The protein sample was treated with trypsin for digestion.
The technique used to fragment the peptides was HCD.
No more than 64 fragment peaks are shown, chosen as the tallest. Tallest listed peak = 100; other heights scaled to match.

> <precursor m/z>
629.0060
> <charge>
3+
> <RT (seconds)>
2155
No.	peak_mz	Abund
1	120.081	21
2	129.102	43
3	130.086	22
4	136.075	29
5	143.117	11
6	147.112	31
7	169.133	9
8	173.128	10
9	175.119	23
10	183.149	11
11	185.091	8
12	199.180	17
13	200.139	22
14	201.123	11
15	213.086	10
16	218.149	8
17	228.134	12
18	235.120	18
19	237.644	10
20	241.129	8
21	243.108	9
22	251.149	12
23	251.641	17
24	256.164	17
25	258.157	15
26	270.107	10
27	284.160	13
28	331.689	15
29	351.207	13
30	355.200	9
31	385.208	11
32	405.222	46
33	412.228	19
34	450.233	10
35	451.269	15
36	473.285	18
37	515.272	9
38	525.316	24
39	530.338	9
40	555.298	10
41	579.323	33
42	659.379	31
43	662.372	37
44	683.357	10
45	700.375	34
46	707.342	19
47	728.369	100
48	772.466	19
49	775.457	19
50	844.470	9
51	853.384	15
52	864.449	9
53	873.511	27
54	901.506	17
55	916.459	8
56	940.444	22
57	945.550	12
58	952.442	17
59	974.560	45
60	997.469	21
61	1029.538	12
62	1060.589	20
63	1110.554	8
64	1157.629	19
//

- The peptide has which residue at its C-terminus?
  K, lysine.

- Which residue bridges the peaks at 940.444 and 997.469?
  Gap 57.025: glycine (G), residue mass 57.021.

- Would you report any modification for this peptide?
  Yes, record deamidation on N8.

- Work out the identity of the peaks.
  y1 +K 147.11
y2 +A 218.15
y4 +GH 412.23
y5 +I 525.32
y6 +H 662.37
y6^2 331.69
y7 +L 775.46
y9 +GI 945.55
y9^2 473.29
y10 +N[Deamidated] 1060.59
y11 +P 1157.63
y11^2 579.32
b2 +TR 258.16
b3 +F 405.22
b4^2 +P 251.64
b6 +PE 728.37
b8 +PN[Deamidated] 940.44
b9 +G 997.47
b10 +I 1110.55
y1-18 129.10
y1-17 130.09
y2-18 200.14
y2-17 201.12
b2-17 241.13
a6 700.38
int PN[Deamidated]-28 185.09
int PN[Deamidated] 213.09
int LH 251.15
int PN[Deamidated]G 270.11
F immonium 120.08

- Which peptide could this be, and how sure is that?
  TRFPPEPN[Deamidated]GILHIGHAK [almost certain]

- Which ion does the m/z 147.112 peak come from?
  Ion y1 is the peak at m/z 147.112: the last residue (K), charge 1+.

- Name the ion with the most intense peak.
  The ion b6 accounts for m/z 728.369: the first 6 residues (TRFPPE), charge 1+.